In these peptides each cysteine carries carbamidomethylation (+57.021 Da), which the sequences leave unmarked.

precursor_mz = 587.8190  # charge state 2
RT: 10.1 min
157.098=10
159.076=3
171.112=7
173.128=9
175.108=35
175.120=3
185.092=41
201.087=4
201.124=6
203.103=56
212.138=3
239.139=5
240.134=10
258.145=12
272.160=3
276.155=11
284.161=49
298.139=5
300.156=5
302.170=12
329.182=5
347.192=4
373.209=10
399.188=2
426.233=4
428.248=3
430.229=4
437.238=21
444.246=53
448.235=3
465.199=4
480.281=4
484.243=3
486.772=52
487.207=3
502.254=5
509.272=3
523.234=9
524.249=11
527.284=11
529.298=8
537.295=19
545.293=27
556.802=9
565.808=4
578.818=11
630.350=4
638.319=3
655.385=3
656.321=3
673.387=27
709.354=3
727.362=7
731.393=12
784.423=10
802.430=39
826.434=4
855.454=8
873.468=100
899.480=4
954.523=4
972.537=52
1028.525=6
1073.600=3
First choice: TTVAEKTPAEK
Match probability: 0.99
Mods: none
Molecular formula: C50H87N13O19
Error: -0.6 ppm
Explained intensity: 86%
Backbone bonds with an ion: 10 of 10
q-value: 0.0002
Source protein: Histone H2B (LOC107831907, A0A1S4DP59)
Position in protein: 20-30
Measured neutral mass: 1173.623 Da
Interpreted peaks: internal VA = 171.112 | internal TV-CO = 173.128 | a2 = 175.108 | b2-H2O = 185.092 | internal AE = 201.087 | internal TV = 201.124 | b2 = 203.103 | y2-H2O = 258.145 | internal TVA = 272.160 | y2 = 276.155 | b3-H2O = 284.161 | internal PAE = 298.139 | internal VAE = 300.156 | b3 = 302.170 | y3-H2O = 329.182 | y3 = 347.192 | b4 = 373.209 | internal TPAE = 399.188 | y4-H2O = 426.233 | internal VAEK = 428.248 | internal AEKT = 430.229 | y8++ = 437.238 | y4 = 444.246 | b5-H2O = 484.243 | y9++ = 486.772 | b5 = 502.254 | y5-H2O = 527.284 | y10++ = 537.295 | y5 = 545.293 | parent-H2O++ = 578.818 | b6 = 630.350 | y6 = 673.387 | b7 = 731.393 | y7-H2O = 784.423 | y7 = 802.430 | y8-H2O = 855.454 | y8 = 873.468 | b9 = 899.480 | y9-H2O = 954.523 | y9 = 972.537 | b10 = 1028.525

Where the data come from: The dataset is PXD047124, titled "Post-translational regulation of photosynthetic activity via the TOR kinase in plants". The sample was obtained from Nicotiana benthamiana. Experimental condition: material: leaf. The peptides come from proteins digested with trypsin. Acquisition details: instrument Q Exactive, fragmentation HCD.